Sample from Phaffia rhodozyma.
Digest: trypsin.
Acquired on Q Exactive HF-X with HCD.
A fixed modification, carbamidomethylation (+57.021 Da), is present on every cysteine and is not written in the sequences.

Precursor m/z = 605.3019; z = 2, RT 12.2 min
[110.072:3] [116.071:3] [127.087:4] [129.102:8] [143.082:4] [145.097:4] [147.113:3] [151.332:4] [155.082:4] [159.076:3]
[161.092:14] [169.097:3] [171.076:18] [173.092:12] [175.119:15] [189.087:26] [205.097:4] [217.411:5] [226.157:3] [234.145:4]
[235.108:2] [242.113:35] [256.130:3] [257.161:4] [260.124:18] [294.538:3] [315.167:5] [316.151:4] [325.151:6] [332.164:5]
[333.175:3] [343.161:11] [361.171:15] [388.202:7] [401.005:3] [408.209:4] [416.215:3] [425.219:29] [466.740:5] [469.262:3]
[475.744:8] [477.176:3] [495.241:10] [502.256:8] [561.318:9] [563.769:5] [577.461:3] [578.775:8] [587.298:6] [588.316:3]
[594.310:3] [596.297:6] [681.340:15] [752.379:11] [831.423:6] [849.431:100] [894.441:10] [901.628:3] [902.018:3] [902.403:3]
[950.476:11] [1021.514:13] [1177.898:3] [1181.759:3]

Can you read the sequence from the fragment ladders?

Precursor m/z = 605.3019, charge = 2+, neutral mass = 1208.589 Da.

Start at 19.018 (water plus a proton) and follow the y series from the C-terminus:
y1 147.113: +128.095 = K
y2 234.145: +87.032 = S
y4 408.209: +174.064 = possibly S + S
y5 495.241: +87.032 = S
y6 594.310: +99.069 = V
y7 681.340: +87.030 = S
y8 752.379: +71.039 = A
y9 849.431: +97.052 = P
y10 950.476: +101.045 = T
y11 1021.514: +71.038 = A
MH+ minus the last y ion: 188.08 = a gap that may be S + T (this step gives no order)

b series read N-terminus first; origin at a proton (1.007):
b2 189.087: +188.080 = a gap that may be G + M, or S + T (this step gives no order)
b3 260.124: +71.037 = A
b4 361.171: +101.047 = T

Partial sequence: [188.080]ATPASVS[174.064]SK.

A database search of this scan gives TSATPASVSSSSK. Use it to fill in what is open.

The gap of 188.080 is TS, calculated 188.080.
The gap of 174.064 is SS, calculated 174.064.
The whole peptide comes to 1208.588 Da, against 1208.589 measured.

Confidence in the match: 99%
Peak labels: 129.102 -> y1-H2O, 145.097 -> internal-AT-CO, 147.113 -> y1, 155.082 -> internal-AT-H2O, 159.076 -> internal-SA, 161.092 -> a2, 169.097 -> internal-PA, 171.076 -> b2-H2O, 173.092 -> internal-AT, 189.087 -> b2, 234.145 -> y2, 242.113 -> b3-H2O, 256.130 -> internal-PAS, 260.124 -> b3, 333.175 -> a4, 343.161 -> b4-H2O, 361.171 -> b4, 408.209 -> y4, 416.215 -> y9-H2O 2+, 425.219 -> y9 2+, 466.740 -> y10-H2O 2+, 475.744 -> y10 2+, 495.241 -> y5, 502.256 -> y11-H2O 2+, 594.310 -> y6, 596.297 -> p-H2O 2+, 681.340 -> y7, 752.379 -> y8, 831.423 -> y9-H2O, 849.431 -> y9, 950.476 -> y10, 1021.514 -> y11